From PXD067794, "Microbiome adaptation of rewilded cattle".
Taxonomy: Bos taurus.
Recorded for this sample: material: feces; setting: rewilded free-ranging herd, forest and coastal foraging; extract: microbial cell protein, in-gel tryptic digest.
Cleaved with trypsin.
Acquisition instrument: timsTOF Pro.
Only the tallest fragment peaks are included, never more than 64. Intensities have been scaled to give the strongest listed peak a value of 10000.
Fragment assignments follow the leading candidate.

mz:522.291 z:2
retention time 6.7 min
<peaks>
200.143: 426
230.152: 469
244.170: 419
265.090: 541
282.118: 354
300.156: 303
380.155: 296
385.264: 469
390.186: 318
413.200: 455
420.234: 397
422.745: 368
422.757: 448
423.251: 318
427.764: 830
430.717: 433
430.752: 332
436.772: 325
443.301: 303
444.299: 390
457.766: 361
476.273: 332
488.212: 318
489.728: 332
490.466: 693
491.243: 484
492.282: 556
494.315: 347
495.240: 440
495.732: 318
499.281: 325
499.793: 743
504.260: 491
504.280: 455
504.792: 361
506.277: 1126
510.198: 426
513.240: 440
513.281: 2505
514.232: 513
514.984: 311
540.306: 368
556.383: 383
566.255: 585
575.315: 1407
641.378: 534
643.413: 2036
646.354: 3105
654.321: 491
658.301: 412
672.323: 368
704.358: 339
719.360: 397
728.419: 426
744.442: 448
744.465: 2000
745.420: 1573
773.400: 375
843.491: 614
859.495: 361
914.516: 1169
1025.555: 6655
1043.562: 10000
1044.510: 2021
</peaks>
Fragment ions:
| m/z | ion |
|---|---|
| 282.118 | b3-H2O |
| 427.764 | y8-H2O++ |
| 436.772 | y8++ |
| 443.301 | y4 |
| 488.212 | b5 |
| 556.383 | y5 |
| 643.413 | y6 |
| 654.321 | b7-H2O |
| 672.323 | b7 |
| 744.465 | y7 |
Potential peptides: {"GNQTSIAKPK": "90%"}
Formula: C44H78N14O15
Monoisotopic mass: 1042.5771 Da
Intensity explained: 13%
Source protein: Transferrin receptor protein 1 (TFRC, A0AAA9U1C1)
Taxon: Bos taurus
Order not shown by the fragments: G1-N2, K8-K10